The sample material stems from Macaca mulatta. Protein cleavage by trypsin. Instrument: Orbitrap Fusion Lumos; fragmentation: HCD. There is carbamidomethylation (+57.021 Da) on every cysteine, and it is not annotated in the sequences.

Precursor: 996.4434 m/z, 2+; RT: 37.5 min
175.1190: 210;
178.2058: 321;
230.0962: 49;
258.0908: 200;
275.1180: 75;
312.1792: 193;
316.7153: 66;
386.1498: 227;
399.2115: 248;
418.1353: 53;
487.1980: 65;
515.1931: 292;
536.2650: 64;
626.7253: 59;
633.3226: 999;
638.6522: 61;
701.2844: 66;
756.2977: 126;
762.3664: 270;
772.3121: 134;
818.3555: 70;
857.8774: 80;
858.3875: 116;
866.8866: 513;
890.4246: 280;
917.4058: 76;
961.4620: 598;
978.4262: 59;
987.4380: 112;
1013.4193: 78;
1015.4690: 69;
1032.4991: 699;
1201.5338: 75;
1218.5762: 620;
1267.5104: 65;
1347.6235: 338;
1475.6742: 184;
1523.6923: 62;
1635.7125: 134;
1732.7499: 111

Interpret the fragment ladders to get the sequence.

The precursor is at m/z 996.4434, its charge is 2+, and its neutral mass is 1990.872 Da.

y series | from C-terminus | start H2O + H+ (19.018):
y1 175.1190: +156.1012 = R
y2 312.1792: +137.0602 = H
y3 399.2115: +87.0323 = S
y4 536.2650: +137.0535 = H
y5 633.3226: +97.0576 = P
y6 762.3664: +129.0438 = E
y7 890.4246: +128.0582 = Q
y8 961.4620: +71.0374 = A
y9 1032.4991: +71.0371 = A
y10 1218.5762: +186.0771 = W
y11 1347.6235: +129.0473 = E
y12 1475.6742: +128.0507 = Q
y13 1635.7125: +160.0383 = C(+57.02)
y14 1732.7499: +97.0374 = P
The whole peptide (MH+) lies 259.13 above the last y ion, matching a gap (could be K + M, in either order)

That gives {259.13}PCQEWAAQEPHSHR; these steps do not settle the rest.

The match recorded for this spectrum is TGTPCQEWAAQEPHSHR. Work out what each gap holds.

259.13 Da is TGT, whose residues add up to 259.117.
The peptide's calculated mass is 1990.870 Da.

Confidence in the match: 0.99
Ions assigned:
y1: 175.1190
int(PC-CO): 230.0962
int(PC): 258.0908
y2: 312.1792
int(PCQ): 386.1498
y3: 399.2115
int(TPCQ): 487.1980
int(PCQE): 515.1931
y4: 536.2650
y5: 633.3226
b7-H2O: 756.2977
y6: 762.3664
int(PCQEWA): 772.3121
y13++: 818.3555
y14-H2O++: 857.8774
y14++: 866.8866
y7: 890.4246
y15++: 917.4058
y8: 961.4620
precursor-H2O++: 987.4380
b9-H2O: 1013.4193
y9-NH3: 1015.4690
y9: 1032.4991
y10: 1218.5762
y11: 1347.6235
y12: 1475.6742
y13: 1635.7125
y14: 1732.7499